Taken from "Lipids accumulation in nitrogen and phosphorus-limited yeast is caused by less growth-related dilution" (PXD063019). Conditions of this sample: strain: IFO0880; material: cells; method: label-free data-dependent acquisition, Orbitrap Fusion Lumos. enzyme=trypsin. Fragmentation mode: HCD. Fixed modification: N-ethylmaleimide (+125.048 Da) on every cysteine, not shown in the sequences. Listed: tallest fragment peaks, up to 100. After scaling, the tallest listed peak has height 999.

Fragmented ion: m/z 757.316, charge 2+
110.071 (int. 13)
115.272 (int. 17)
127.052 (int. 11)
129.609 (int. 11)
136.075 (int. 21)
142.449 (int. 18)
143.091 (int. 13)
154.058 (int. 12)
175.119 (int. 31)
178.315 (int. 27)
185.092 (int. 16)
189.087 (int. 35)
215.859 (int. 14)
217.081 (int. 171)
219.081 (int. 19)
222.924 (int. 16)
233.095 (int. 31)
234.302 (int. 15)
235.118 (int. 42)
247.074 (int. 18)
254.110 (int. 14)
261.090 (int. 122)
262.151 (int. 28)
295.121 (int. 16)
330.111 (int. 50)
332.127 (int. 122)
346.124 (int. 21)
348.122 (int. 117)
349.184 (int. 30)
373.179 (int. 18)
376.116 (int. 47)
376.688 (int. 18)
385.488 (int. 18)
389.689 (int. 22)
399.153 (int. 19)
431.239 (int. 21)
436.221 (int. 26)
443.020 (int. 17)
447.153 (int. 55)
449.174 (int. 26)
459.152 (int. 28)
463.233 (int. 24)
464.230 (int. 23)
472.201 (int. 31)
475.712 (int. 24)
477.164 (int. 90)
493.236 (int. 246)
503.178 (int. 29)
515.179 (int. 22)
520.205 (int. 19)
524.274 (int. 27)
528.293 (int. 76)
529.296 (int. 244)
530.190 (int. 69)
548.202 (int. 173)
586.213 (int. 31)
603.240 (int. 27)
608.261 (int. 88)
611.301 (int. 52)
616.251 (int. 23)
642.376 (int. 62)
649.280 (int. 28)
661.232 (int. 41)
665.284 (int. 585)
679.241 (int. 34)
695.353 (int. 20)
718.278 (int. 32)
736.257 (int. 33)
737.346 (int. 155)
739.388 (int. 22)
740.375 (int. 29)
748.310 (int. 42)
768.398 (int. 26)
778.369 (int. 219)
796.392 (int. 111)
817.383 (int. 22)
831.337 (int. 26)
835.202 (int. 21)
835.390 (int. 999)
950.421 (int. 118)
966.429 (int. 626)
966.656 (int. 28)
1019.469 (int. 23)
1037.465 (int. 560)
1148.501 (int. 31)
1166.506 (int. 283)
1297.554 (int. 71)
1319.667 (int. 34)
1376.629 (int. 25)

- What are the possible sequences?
    TDMEAMGLGDGSSSR	99%

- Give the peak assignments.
  y9 = 835.39; y10 = 966.43; y7 = 665.28; y11 = 1037.47; y12 = 1166.51; y5 = 493.24; y8 = 778.37; b5 = 548.20; b2 = 217.08; int MEA = 332.13; int ME = 261.09; b3 = 348.12; b4 = 477.16; y6 = 608.26; y13 = 1297.55; b5-H2O = 530.19; int DMEA = 447.15; b3-H2O = 330.11; int DME = 376.12; p-H2O(2+) = 748.31; b6-H2O = 661.23; a2 = 189.09; b6 = 679.24; b7 = 736.26; int ME-CO = 233.10; y1 = 175.12; y12-H2O = 1148.50; y3 = 349.18; y2 = 262.15; y13(2+) = 649.28; b4-H2O = 459.15; b8-H2O = 831.34; y9-H2O = 817.38; y8(2+) = 389.69; a5 = 520.21; int DM-CO = 219.08; int DM = 247.07

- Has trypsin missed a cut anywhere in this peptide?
  No missed cleavages.

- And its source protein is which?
  Elongation factor 1 alpha-like protein (RHTO0S_05e04940g, A0A061AYX2, Rhodotorula toruloides), residues 364 to 378 (shared; other genes: 1).

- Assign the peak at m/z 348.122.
  You are looking at b3 at m/z 348.122, which corresponds to the first 3 residues (TDM), charge 1+.